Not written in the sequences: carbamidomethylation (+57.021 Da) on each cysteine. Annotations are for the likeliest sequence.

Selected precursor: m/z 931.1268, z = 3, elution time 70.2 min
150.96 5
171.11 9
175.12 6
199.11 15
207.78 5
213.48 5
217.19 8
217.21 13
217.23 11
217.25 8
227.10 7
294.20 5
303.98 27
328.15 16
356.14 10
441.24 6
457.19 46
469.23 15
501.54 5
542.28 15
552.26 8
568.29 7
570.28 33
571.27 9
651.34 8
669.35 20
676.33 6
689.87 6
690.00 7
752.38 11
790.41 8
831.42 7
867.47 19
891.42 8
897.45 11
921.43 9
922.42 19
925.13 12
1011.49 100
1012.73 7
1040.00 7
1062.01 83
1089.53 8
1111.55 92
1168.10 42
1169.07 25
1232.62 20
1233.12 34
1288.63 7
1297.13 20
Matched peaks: 175.12 [y1]; 676.33 [y6]; 790.41 [y13²⁺]; 1011.49 [y17²⁺]; 1062.01 [y18²⁺]; 1111.55 [y19²⁺]; 1168.10 [y20²⁺]; 1232.62 [y21²⁺]; 1297.13 [y22²⁺]; 897.45 [y23³⁺]; 199.11 [b2]; 328.15 [b3]; 457.19 [b4]; 570.28 [b5]; 669.35 [b6]; 1288.63 [y22-NH3²⁺]; 552.26 [b5-H2O]; 651.34 [b6-H2O]; 752.38 [b7-H2O]; 171.11 [a2]; 542.28 [a5]; 925.13 [precursor-H2O³⁺]; 227.10 [PE internal]; 356.14 [PEE internal]; 469.23 [PEEI internal]; 568.29 [PEEIV internal]; 1233.12 [y21²⁺+i]
Hits:
1. TPEEIVTPSEEERLYLQTPTSSER | 90%
Elemental formula: C119H191N31O46
Theoretical neutral mass: 2790.3559 Da
Mass error: +0.9 ppm
Cleavages seen: 10 of 23
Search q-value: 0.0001

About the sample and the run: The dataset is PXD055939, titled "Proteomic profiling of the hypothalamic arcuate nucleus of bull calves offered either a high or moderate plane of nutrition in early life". Species sampled: Bos taurus. Recorded for this sample: material: hypothalamic arcuate nucleus. The digestion used trypsin. Spectra were acquired by HCD fragmentation; the instrument was Q Exactive HF.